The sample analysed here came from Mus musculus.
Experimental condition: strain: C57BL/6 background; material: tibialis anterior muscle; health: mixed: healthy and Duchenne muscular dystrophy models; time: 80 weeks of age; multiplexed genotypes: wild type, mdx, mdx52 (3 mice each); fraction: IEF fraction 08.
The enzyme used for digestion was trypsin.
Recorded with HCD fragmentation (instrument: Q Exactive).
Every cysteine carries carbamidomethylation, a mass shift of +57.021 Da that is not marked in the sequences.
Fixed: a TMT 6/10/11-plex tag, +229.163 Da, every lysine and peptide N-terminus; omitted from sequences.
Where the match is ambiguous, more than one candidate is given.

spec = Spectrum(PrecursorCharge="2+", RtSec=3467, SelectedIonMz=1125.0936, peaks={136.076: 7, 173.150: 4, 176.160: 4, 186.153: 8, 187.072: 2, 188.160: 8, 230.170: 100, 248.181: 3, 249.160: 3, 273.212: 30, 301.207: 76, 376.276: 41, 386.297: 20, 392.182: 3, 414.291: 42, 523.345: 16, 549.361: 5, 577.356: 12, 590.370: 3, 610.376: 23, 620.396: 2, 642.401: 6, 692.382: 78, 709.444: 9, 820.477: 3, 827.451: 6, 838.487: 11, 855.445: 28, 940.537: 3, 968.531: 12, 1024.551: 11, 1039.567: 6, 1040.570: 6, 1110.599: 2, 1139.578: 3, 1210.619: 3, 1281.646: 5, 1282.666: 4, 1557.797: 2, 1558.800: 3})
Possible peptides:
  AIYDYIAADADEVSFK (99%)
Modified residues: only the fixed ones
Theoretical neutral mass: 2248.1669 Da
Precursor error: +2.5 ppm
Intensity explained: 93%
Bonds covered: 14 of 15
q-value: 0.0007
Residues whose order the peaks leave open: A10-D11
Fragment matches:
376.276: y1 +K
523.345: y2 +F
610.376: y3 +S
709.444: y4 +V
838.487: y5 +E
1024.551: y7 +AD
1139.578: y8 +D
1210.619: y9 +A
1281.646: y10 +A
1557.797: y12 +YI
301.207: b1 +A
414.291: b2 +I
577.356: b3 +Y
692.382: b4 +D
855.445: b5 +Y
968.531: b6 +I
1039.567: b7 +A
1110.599: b8 +A
820.477: y5-H2O
273.212: a1
386.297: a2
549.361: a3
827.451: a5
940.537: a6
187.072: int. AD
392.182: int. IYD
136.076: immonium Y
230.170: tag ion
1040.570: b7 iso1
1558.800: y12 iso1